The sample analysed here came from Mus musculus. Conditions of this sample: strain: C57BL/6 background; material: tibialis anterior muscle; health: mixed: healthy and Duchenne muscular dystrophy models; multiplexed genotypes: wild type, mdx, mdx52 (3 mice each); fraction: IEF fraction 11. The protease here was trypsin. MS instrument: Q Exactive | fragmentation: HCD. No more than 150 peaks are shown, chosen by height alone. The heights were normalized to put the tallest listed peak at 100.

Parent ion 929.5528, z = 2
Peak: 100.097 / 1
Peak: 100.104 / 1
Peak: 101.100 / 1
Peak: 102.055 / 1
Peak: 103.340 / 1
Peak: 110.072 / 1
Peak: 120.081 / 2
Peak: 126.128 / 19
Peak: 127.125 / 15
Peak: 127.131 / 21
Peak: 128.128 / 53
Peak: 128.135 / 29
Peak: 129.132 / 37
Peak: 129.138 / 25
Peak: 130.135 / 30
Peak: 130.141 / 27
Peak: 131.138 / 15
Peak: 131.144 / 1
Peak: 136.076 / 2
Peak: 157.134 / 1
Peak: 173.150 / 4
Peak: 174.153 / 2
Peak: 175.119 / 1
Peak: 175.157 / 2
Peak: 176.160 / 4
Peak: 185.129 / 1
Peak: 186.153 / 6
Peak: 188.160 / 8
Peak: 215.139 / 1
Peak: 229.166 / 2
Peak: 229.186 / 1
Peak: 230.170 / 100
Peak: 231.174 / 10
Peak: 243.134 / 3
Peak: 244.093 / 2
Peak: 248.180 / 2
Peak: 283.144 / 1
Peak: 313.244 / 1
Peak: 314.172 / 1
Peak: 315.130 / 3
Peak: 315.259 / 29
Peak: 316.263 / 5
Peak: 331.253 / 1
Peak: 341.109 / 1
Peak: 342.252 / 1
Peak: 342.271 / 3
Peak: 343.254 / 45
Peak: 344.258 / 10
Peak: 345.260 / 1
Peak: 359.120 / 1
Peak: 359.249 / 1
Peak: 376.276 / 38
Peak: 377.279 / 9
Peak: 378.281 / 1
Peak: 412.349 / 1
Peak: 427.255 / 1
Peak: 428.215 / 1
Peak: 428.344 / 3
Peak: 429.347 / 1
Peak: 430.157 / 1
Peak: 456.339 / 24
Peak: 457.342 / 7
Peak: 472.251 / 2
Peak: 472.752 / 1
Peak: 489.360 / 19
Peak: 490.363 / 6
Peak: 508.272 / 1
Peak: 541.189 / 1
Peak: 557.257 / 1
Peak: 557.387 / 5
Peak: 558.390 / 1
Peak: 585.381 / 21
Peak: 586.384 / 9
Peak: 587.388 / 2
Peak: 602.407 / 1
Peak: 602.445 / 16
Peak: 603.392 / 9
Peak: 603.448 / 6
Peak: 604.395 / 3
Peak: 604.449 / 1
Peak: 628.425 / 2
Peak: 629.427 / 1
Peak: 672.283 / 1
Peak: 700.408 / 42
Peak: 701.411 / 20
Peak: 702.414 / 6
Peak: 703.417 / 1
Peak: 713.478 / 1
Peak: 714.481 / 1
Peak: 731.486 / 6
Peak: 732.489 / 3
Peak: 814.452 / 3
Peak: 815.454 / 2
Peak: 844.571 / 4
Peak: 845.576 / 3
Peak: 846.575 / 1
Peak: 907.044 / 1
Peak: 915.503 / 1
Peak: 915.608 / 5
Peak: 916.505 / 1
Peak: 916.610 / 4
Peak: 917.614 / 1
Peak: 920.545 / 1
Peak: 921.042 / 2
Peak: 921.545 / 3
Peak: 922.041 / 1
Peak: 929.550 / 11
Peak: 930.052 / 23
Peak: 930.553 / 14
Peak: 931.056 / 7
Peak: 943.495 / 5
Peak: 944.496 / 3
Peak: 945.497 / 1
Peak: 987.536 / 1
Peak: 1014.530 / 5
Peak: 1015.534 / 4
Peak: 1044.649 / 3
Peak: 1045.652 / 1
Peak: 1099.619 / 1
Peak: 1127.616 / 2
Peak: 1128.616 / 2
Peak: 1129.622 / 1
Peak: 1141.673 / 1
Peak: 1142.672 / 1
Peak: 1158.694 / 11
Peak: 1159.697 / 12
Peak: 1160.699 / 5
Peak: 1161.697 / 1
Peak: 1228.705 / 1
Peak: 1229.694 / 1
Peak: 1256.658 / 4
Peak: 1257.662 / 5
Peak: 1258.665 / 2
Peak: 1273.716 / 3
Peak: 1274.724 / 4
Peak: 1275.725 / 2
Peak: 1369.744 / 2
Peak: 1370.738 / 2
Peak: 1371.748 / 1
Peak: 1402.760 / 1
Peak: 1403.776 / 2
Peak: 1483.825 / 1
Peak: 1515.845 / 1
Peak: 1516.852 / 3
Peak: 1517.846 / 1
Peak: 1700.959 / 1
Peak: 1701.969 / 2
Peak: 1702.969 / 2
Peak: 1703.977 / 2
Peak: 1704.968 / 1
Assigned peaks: y1+ (376.28); y2+ (489.36); y3+ (602.45); y4+ (731.49); y5+ (844.57); y6+ (915.61); y7+ (1044.65); y8+ (1158.69); y10+ (1515.85); b1+ (343.25); b3+ (700.41); b4+ (814.45); b5+ (943.50); b5++ (472.25); b6+ (1014.53); b7+ (1127.62); b8+ (1256.66); b9+ (1369.74); y1-NH3+ (359.25); y4-H2O+ (713.48); y8-NH3+ (1141.67); a1+ (315.26); a5+ (915.50); a7+ (1099.62); prec-H2O++ (920.55); prec-NH3++ (921.04); prec++ (929.55); internal-AL-CO (157.13); internal-AL (185.13); internal-LE-CO (215.14); internal-LE (243.13); internal-NE (244.09); internal-EAL (314.17); internal-NEA (315.13); internal-ALEL (427.26); internal-NEAL (428.22); imm E (102.06); whole tag (230.17); tag reporter (126.13); tag reporter (127.13); tag reporter (127.13); tag reporter (128.13); tag reporter (128.14); tag reporter (129.13); tag reporter (129.14); tag reporter (130.14); tag reporter (130.14); tag reporter (131.14); tag reporter (131.14); whole tag iso1 (231.17); a1+ iso1 (316.26); b1+ iso1 (344.26); b1+ iso2 (345.26); y1+ iso1 (377.28); y1+ iso2 (378.28); b5++ iso1 (472.75); y2+ iso1 (490.36); y3+ iso1 (603.45); y3+ iso2 (604.45); b3+ iso1 (701.41); b3+ iso2 (702.41); b3+ iso3 (703.42); y4-H2O+ iso1 (714.48); y4+ iso1 (732.49); b4+ iso1 (815.45); y5+ iso1 (845.58); y5+ iso2 (846.58); a5+ iso1 (916.51); y6+ iso1 (916.61); y6+ iso2 (917.61); prec-NH3++ iso1 (921.55); prec-NH3++ iso2 (922.04); prec++ iso1 (930.05); prec++ iso2 (930.55); prec++ iso3 (931.06); b5+ iso1 (944.50); b5+ iso2 (945.50); b6+ iso1 (1015.53); y7+ iso1 (1045.65); b7+ iso1 (1128.62); b7+ iso2 (1129.62); y8-NH3+ iso1 (1142.67); y8+ iso1 (1159.70); y8+ iso2 (1160.70); y8+ iso3 (1161.70); b8+ iso1 (1257.66); b8+ iso2 (1258.67); b9+ iso1 (1370.74); b9+ iso2 (1371.75)
Leading candidate: [+229.1629]-LEK[+100.0160]NEALELLK[+229.1629] (confidence 0.70)
Observed mass: 1857.091 Da